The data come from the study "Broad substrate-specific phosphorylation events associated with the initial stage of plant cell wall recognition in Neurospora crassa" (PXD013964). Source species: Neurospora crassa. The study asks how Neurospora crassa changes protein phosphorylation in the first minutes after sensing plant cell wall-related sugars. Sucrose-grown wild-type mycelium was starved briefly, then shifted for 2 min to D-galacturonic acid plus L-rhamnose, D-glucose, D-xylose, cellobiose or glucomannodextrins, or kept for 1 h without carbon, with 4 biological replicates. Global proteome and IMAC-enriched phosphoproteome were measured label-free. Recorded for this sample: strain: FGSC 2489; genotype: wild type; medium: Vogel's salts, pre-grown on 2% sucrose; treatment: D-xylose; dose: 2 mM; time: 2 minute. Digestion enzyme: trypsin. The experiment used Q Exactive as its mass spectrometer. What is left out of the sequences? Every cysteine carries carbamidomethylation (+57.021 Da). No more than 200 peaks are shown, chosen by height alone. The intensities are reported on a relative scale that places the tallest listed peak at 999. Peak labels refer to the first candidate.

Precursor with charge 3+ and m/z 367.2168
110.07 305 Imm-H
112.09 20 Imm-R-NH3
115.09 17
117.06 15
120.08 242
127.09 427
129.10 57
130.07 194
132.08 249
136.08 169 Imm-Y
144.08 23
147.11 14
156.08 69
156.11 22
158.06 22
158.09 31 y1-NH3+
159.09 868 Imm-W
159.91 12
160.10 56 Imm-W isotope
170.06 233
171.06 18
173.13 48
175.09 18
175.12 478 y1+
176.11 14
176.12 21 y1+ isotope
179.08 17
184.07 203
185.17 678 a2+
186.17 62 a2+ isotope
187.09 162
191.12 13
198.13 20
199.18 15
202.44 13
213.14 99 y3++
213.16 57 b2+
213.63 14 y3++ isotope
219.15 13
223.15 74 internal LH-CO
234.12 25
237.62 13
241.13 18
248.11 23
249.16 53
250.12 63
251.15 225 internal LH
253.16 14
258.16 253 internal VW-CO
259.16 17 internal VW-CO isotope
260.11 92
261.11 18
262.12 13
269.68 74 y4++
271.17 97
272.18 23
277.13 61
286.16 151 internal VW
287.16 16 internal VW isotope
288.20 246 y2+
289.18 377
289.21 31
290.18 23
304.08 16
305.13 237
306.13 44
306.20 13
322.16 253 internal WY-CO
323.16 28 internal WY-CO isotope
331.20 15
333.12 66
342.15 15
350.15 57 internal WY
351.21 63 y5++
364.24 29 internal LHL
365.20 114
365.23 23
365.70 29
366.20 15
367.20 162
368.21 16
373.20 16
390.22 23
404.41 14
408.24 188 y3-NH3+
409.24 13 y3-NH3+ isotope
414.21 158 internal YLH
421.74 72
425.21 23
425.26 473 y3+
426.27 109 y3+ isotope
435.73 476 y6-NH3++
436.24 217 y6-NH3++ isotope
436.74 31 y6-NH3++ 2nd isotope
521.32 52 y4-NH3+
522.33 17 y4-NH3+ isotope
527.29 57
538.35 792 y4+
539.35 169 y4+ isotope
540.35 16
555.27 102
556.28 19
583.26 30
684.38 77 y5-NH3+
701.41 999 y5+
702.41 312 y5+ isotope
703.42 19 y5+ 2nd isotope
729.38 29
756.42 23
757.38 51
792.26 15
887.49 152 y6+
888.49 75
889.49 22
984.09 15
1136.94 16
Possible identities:
- IVWYLHLR [0.99]
Molecular formula: C55H82N14O10 | Calculated mass: 1098.6338 Da | Error: -4.8 ppm | Bonds covered: 6 of 7 | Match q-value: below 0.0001 | Protein match: Uncharacterized protein (NCU01347, Q1K7T1) | Measured neutral mass: 1098.629 Da